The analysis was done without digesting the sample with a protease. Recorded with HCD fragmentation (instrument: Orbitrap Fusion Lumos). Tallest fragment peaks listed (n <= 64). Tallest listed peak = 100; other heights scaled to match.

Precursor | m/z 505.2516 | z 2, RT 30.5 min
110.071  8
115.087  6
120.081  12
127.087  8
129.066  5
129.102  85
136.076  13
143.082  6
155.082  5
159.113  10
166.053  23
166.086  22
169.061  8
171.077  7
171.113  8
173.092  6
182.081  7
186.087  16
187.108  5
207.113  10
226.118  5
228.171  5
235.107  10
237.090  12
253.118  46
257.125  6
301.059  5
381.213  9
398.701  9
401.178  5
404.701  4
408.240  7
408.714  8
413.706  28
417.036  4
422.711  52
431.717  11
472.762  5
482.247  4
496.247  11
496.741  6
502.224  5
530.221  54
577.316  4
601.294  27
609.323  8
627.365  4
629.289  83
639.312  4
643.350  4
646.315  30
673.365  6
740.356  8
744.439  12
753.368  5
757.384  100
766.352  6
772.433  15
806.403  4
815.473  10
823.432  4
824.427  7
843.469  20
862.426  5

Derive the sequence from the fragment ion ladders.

For precursor m/z 505.2516 and charge 2+: neutral mass 1008.489 Da.

The y series goes from the C-terminus, and its starting value is water plus a proton (19.018):
y1 166.086: +147.068 = F
y2 253.118: +87.032 = S
y3 381.213: +128.095 = K
y5 609.323: +228.110 = a gap that may be D + L/I, or E + V, or M + P (this step gives no order)
Step from the last y ion to MH+: 400.17 = a gap (residues unknown)

b series, read from the N-terminus, starting from a proton (1.007):
b? 401.178: +400.171 = a gap (residues unknown)
b? 530.221: +129.043 = E
b? 629.289: +99.068 = V
b? 757.384: +128.095 = K
Between the last b ion and the whole peptide (MH+ - H2O): 234.10 = a gap that may be A + Y, or F + S, or H + P (this step gives no order)

Putting the steps together: <400.171>EVKSF. This is not a full sequence.

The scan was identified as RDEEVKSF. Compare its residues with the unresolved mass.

RDE weighs 400.171, for the gap of 400.171.
The whole peptide comes to 1008.488 Da, against 1008.489 measured.

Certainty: 99%
Explained peaks:
y1 166.09
y2 253.12
y3 381.21
y5 609.32
b3 401.18
b4 530.22
b5 629.29
b6 757.38
b7(2+) 422.71
y2-H2O 235.11
b6-NH3 740.36
b7-H2O(2+) 413.71
a4 502.22
a5 601.29
precursor-H2O(2+) 496.25
precursor-NH3(2+) 496.74
internal VK 228.17
F immonium 120.08